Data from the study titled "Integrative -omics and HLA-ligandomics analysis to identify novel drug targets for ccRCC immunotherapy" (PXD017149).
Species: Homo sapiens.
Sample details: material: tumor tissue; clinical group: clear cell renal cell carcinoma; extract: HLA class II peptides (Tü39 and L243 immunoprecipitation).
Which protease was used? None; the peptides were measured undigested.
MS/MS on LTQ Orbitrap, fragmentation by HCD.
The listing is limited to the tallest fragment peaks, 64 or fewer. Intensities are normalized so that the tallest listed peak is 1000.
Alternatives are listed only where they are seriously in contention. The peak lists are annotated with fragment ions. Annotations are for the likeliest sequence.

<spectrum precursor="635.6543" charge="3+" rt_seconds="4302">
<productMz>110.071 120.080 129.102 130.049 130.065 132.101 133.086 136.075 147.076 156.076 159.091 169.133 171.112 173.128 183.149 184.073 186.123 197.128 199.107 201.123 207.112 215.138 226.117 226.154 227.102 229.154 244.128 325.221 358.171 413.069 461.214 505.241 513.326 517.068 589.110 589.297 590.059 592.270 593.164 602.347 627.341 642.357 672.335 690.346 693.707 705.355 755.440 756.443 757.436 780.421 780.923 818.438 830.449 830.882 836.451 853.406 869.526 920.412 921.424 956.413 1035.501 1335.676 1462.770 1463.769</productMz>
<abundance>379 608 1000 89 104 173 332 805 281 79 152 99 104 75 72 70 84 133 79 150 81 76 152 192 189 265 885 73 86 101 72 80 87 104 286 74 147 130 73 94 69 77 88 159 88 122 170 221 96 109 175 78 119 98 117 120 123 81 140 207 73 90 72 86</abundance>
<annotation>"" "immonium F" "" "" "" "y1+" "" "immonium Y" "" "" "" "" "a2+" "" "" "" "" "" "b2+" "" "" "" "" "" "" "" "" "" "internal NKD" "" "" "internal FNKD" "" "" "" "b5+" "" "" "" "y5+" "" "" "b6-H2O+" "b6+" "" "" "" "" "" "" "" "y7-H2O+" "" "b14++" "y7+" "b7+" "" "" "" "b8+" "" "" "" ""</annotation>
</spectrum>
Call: TPKDFTYCISFNKDLL
Reliability: almost certain
Also possible: n/a
Modifications: none; Elemental formula: C88H133N19O26S; Calculated mass: 1903.9390 Da; Matched intensity: 27%; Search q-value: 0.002; From protein: HLA class II histocompatibility antigen, DM beta chain (HLA-DMB, P28068); Position in protein: 36-51; Protein's organism: Homo sapiens; Residues whose order the peaks leave open: T1-P2, K3-F5, S10-F11, N12-D14
Apparently also in the isolation window: VPKAMDYDLLLRLEPQ (3+), giving y1+ 147.076, b2+ 197.128, y2+ 244.128, b3+ 325.221, y5+ 642.357, y6+ 755.440, b8+ 920.412